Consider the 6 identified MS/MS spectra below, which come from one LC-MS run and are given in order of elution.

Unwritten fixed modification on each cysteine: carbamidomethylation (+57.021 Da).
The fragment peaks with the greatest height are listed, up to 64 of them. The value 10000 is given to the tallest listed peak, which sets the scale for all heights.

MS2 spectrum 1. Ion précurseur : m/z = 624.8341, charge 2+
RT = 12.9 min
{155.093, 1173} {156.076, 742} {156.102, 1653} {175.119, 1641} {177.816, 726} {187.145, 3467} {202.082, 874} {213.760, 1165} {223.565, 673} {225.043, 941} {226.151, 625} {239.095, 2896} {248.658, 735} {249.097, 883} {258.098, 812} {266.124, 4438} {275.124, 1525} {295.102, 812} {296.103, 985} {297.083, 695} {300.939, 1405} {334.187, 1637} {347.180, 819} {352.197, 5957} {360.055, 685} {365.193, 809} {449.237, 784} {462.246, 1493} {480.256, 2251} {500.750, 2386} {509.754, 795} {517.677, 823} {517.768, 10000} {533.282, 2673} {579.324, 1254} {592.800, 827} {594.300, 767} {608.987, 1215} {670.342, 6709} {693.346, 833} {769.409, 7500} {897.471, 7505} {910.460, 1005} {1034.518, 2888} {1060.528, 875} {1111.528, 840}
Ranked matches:
  TIHQVHATWR	0.99
Precursor error: +1.0 ppm; Intensity explained: 66%
Assigned peaks: 175.119 y1, 187.145 a2, 266.124 int(HQ), 334.187 b3-H2O, 352.197 b3, 365.193 int(HQV), 449.237 y7^2, 462.246 y3, 480.256 b4, 517.768 y8^2, 533.282 y4, 579.324 b5, 670.342 y5, 769.409 y6, 897.471 y7, 1034.518 y8

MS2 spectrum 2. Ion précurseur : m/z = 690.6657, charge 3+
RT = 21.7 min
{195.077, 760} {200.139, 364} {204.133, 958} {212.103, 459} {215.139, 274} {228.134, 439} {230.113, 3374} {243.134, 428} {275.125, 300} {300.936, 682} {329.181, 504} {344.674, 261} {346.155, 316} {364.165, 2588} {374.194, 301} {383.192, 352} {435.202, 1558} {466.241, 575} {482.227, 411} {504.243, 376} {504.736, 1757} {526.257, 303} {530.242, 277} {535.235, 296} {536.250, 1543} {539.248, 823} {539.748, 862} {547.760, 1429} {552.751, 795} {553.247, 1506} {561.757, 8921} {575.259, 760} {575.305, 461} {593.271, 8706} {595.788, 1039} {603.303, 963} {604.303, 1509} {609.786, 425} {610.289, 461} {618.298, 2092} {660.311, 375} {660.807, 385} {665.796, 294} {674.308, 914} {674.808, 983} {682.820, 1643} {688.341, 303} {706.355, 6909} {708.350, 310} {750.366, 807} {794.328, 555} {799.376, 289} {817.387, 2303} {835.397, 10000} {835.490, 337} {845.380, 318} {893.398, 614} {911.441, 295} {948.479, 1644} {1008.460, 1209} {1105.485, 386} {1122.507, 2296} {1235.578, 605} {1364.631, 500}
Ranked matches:
  TQVHHFSGNNIELGTACGK	0.99
Precursor error: +0.2 ppm; Intensity explained: 84%
Assigned peaks: 200.139 int(QV-CO), 204.133 y2, 212.103 b2-H2O, 215.139 int(IE-CO), 228.134 int(QV), 230.113 b2, 243.134 int(IE), 275.125 int(HH), 329.181 b3, 344.674 y7-H2O^2, 346.155 y3-H2O, 364.165 y3, 374.194 int(VHH), 435.202 y4, 466.241 b4, 504.736 b9^2, 536.250 y5, 552.751 b10-H2O^2, 553.247 b10-NH3^2, 561.757 b10^2, 575.259 y6-H2O, 575.305 a5, 593.271 y6, 603.303 b5, 609.786 b11-NH3^2, 610.289 b11-NH3^2+i, 618.298 b11^2, 660.807 y13^2, 674.308 b12-NH3^2, 674.808 b12-NH3^2+i, 682.820 b12^2, 688.341 y7-H2O, 706.355 y7, 750.366 b6, 817.387 y8-H2O, 835.397 y8, 948.479 y9, 1008.460 b9, 1105.485 b10-NH3, 1122.507 b10, 1364.631 b12

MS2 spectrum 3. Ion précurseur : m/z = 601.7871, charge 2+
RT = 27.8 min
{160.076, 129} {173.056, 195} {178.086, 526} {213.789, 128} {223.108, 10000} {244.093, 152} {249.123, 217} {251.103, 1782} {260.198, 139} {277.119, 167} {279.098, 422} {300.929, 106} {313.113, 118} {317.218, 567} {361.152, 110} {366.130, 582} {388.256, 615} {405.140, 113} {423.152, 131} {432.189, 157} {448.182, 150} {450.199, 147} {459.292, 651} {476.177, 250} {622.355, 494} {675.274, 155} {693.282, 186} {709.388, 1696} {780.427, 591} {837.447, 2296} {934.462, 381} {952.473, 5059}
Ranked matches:
  SYDGASYAAGIK	0.99
Precursor error: -1.6 ppm; Intensity explained: 92%
Assigned peaks: 173.056 int(DG), 223.108 a2, 244.093 int(DGA), 251.103 b2, 260.198 y2, 279.098 int(YD), 317.218 y3, 366.130 b3, 388.256 y4, 405.140 b4-H2O, 423.152 b4, 459.292 y5, 476.177 b5-H2O, 622.355 y6, 709.388 y7, 780.427 y8, 837.447 y9, 934.462 y10-H2O, 952.473 y10

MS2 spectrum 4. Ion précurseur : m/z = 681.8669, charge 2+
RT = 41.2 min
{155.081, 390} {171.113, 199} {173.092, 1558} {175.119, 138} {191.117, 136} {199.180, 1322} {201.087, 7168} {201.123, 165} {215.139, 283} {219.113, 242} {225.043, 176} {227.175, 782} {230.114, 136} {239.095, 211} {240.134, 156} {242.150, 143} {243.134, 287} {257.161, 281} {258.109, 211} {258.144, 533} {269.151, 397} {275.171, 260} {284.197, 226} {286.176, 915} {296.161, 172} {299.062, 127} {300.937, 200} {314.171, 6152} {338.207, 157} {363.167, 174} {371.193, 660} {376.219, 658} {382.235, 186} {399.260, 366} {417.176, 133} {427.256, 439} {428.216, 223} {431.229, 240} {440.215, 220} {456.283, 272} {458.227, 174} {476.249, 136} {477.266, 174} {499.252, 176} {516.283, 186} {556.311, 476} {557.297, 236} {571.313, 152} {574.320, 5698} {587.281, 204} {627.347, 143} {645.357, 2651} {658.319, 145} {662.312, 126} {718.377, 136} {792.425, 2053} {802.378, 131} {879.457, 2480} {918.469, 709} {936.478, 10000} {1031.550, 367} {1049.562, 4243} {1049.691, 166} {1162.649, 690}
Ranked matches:
  AEILGSFAPTTQK	0.99
Precursor error: +0.1 ppm; Intensity explained: 92%
Assigned peaks: 171.113 int(LG), 173.092 a2, 191.117 int(FA-CO), 199.180 int(IL-CO), 201.087 b2, 215.139 int(EI-CO), 219.113 int(FA), 227.175 int(IL), 230.114 int(TQ), 243.134 int(EI), 257.161 y2-H2O, 258.144 y2-NH3, 275.171 y2, 284.197 int(ILG), 286.176 a3, 296.161 b3-H2O, 314.171 b3, 363.167 int(GSFA), 371.193 int(APTT), 376.219 y3, 399.260 a4, 427.256 b4, 428.216 int(PTTQ), 431.229 y8-H2O^2, 477.266 y4, 516.283 y10-H2O^2, 556.311 y5-H2O, 557.297 y5-NH3, 571.313 b6, 574.320 y5, 627.347 y6-H2O, 645.357 y6, 718.377 b7, 792.425 y7, 879.457 y8, 918.469 y9-H2O, 936.478 y9, 1031.550 y10-H2O, 1049.562 y10, 1162.649 y11

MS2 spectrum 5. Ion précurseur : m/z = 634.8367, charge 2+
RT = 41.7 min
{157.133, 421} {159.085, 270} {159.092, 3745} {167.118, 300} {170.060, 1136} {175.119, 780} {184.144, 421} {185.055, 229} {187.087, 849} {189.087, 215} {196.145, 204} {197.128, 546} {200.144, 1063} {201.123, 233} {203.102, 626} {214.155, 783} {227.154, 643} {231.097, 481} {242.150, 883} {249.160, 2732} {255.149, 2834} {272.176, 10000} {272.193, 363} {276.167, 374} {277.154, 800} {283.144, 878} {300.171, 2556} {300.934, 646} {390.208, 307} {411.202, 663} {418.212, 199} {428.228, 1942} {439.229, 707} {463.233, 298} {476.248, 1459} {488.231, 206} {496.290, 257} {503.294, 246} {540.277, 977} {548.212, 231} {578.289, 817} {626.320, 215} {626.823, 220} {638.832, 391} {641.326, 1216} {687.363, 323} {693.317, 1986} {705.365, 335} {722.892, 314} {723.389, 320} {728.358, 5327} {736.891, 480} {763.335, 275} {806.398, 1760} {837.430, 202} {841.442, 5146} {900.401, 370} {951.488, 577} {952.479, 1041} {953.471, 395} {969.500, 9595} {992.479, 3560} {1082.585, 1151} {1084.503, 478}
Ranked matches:
  WIQISTTYTR	0.99
Precursor error: +2.2 ppm; Intensity explained: 64%
Assigned peaks: 159.092 imm W, 175.119 y1, 189.087 int(ST), 201.123 int(IS), 203.102 int(TT), 214.155 int(IQ-CO), 242.150 int(IQ), 272.176 a2, 276.167 y2, 300.171 b2, 411.202 b3-NH3, 428.228 b3, 439.229 y3, 476.248 y8-H2O^2, 540.277 y4, 626.320 precursor-NH3^2, 626.823 precursor-NH3^2+i, 641.326 y5, 728.358 y6, 841.442 y7, 951.488 y8-H2O, 952.479 y8-NH3, 969.500 y8, 1082.585 y9

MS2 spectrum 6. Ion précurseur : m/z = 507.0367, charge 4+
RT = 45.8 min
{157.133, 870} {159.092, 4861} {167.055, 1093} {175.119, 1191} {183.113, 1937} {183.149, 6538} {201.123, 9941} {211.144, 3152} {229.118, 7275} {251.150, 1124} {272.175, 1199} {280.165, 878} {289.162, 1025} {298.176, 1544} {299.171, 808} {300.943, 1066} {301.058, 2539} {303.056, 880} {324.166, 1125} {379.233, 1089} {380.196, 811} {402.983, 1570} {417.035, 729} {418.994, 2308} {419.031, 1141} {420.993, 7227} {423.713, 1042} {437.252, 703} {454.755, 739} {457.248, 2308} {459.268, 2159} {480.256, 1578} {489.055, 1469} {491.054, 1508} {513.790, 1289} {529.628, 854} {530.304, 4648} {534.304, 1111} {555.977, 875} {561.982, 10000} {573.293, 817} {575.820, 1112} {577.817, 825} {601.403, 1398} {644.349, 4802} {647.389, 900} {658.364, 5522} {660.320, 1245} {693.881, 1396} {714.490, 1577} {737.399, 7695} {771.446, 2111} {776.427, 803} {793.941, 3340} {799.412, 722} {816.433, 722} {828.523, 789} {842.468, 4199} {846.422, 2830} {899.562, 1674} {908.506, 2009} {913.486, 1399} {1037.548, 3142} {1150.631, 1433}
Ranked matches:
  IDIPLSVHIEHIQAGINR	0.99
Precursor error: +0.5 ppm; Intensity explained: 63%
Assigned peaks: 175.119 y1, 183.149 int(IP-CO), 201.123 a2, 211.144 int(IP), 229.118 b2, 251.150 int(HI), 280.165 int(PLS-H2O), 289.162 y2, 298.176 int(PLS), 324.166 int(SVH), 380.196 int(HIE), 437.252 int(LSVH), 454.755 y8^2, 459.268 y4, 529.628 y14^3, 530.304 y5, 534.304 int(PLSVH), 561.982 y15^3, 575.820 y10^2, 644.349 y11^2, 647.389 int(PLSVHI), 658.364 y6, 693.881 y12^2, 737.399 y13^2, 771.446 y7, 793.941 y14^2, 842.468 y15^2, 908.506 y8, 1037.548 y9, 1150.631 y10

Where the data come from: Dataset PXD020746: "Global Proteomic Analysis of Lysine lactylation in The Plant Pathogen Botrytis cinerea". Conditions of this sample: organism: Botrytis cinerea; strain: B05.10; material: mycelium; genotype: wild type; medium: YEPD; extract: anti-lactyllysine enriched tryptic peptides. The sample was digested using trypsin. Instrument used: Q Exactive HF. Fragmentation used: HCD.